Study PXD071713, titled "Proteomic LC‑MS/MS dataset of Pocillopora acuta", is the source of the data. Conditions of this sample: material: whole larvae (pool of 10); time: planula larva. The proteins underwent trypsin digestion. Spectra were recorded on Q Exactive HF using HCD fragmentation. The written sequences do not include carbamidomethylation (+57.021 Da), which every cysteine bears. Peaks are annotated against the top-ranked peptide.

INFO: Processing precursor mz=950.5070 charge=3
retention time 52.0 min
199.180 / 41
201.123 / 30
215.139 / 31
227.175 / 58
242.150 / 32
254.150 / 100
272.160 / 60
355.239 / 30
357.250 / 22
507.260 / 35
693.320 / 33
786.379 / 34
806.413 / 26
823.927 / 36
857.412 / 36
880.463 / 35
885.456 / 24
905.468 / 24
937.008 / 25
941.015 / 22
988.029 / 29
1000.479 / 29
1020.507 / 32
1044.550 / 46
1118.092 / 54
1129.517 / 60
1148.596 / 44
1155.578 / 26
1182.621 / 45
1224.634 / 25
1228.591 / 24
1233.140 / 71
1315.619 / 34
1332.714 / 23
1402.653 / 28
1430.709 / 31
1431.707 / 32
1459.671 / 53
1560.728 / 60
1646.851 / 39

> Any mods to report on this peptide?
No, none.

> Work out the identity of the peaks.
507.260	y4
693.320	y6
806.413	y7
905.468	y8
1020.507	y9
1148.596	y10
1332.714	y12
1646.851	y15
823.927	y15(2+)
880.463	y16(2+)
937.008	y17(2+)
1044.550	y19(2+)
1118.092	y20(2+)
1182.621	y21(2+)
1233.140	y22(2+)
201.123	b2
272.160	b3
1224.634	y22-NH3(2+)
254.150	b3-H2O
199.180	internal LL-CO
215.139	internal LT
227.175	internal LL

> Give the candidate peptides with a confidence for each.
LSALTEFNTLLGEQAIKDVIADCVTK
Confidence in the match: 99%

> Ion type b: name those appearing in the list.
b2 and b3.

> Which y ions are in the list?
y4, y6, y7, y8, y9, y10, y12, y15, y16, y17, y19, y20, y21 and y22.